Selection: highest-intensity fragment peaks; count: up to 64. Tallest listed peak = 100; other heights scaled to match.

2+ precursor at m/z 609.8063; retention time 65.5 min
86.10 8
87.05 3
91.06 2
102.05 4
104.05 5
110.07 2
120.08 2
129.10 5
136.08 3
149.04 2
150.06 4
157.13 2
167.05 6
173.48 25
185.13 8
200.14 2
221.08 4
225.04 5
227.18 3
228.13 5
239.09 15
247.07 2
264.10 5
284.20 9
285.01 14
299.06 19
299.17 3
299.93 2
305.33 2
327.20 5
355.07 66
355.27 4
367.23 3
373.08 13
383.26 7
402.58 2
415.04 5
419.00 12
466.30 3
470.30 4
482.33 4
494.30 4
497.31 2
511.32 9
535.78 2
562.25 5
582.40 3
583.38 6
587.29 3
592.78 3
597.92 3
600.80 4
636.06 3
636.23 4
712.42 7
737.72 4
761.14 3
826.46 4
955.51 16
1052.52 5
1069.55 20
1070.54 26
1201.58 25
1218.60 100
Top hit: KLLDLENENM (high)
Chemical formula: C51H87N13O19S | Monoisotopic mass: 1217.5962 Da | Intensity explained: 37% | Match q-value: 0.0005
Assigned peaks:
- y1, 150.06
- y2, 264.10
- y5, 636.23
- b3, 355.27
- b4, 470.30
- b5, 583.38
- b6, 712.42
- b7, 826.46
- b8, 955.51
- b9, 1069.55
- y2-NH3, 247.07
- b9-NH3, 1052.52
- parent-H2O++, 600.80
- parent, 1218.60
- imm. L/I, 86.10
- imm. N, 87.05
- imm. E, 102.05
- imm. M, 104.05

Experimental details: Taxon: Homo sapiens. Sample conditions: run type: fraction series; strain: SK-N-MC expressing HLA-A*02:01; material: cells; health: Ewing sarcoma; treatment: untreated; extract: HLA class I peptides (bb7.2 immunoprecipitation); fraction: 1. No protease was used to prepare these peptides. Instrument: Orbitrap Fusion.